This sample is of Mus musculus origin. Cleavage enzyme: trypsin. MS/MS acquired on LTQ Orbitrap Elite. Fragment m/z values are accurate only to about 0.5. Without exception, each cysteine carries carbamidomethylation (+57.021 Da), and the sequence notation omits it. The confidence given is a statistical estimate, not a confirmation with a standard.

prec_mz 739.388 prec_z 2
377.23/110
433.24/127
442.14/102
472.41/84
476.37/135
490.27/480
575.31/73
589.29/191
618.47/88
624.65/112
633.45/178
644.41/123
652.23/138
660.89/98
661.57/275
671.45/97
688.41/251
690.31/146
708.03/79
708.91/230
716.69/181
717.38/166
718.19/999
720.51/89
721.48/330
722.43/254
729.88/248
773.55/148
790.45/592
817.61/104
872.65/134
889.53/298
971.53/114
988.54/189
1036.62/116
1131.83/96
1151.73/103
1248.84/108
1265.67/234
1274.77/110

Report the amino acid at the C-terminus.
Lysine (K)

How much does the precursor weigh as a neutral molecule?
1476.761 Da, the result of (m/z minus 1.00728) times 2.

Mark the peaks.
[(433.24, "y4"), (490.27, "y5 +G"), (790.45, "y7 +EK(carb)"), (889.53, "y8 +V"), (1036.62, "y9 +F"), (1151.73, "y10 +D"), (1265.67, "y11 +N"), (633.45, "y11++"), (442.14, "b4"), (589.29, "b5 +F"), (688.41, "b6 +V"), (988.54, "b8 +EK(carb)"), (1274.77, "b11 +GTQ"), (644.41, "y6-NH3"), (671.45, "b6-NH3"), (971.53, "b8-NH3")]

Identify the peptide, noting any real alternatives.
VINDFVEK(carb)GTQGK (confidence 90%)